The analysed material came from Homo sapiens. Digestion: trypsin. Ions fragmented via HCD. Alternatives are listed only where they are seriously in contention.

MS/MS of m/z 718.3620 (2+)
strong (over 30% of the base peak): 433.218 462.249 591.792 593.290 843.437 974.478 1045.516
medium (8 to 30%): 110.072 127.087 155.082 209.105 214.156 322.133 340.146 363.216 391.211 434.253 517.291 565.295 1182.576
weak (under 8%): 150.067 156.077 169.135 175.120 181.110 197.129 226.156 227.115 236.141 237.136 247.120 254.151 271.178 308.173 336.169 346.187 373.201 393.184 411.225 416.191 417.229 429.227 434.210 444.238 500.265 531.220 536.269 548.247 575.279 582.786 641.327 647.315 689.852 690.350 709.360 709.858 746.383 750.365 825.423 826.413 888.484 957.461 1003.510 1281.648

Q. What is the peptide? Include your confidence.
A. GPVHAMPVVDSGNR (secure, 99%)

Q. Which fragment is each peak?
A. 110.072: immonium H; 127.087: a2; 155.082: b2; 169.135: int. PV-CO; 175.120: y1; 181.110: int. HA-CO; 197.129: int. PV; 209.105: int. HA; 226.156: a3; 236.141: b3-H2O; 237.136: int. VH; 254.151: b3; 308.173: int. VHA; 340.146: int. HAM; 346.187: y3; 363.216: a4; 373.201: b4-H2O; 391.211: b4; 411.225: int. PVVD; 416.191: y4-NH3; 433.218: y4; 434.253: a5; 444.238: b5-H2O; 462.249: b5; 531.220: y5-NH3; 536.269: int. PVHAM; 548.247: y5; 565.295: a6; 575.279: b6-H2O; 582.786: y11-H2O 2+; 591.792: y11 2+; 593.290: b6; 641.327: y12 2+; 647.315: y6; 689.852: y13 2+; 690.350: b7; 709.360: parent-H2O 2+; 709.858: parent-H2O 2+ 13C; 746.383: y7; 825.423: y8-H2O; 826.413: y8-NH3; 843.437: y8; 888.484: b9; 957.461: y9-NH3; 974.478: y9; 1003.510: b10; 1045.516: y10; 1182.576: y11; 1281.648: y12

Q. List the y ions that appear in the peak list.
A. y1, y3, y4, y5, y6, y7, y8, y9, y10, y11, y12 and y13.

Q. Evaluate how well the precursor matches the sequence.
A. The m/z calculates to 718.3592, so the error is +3.9 ppm.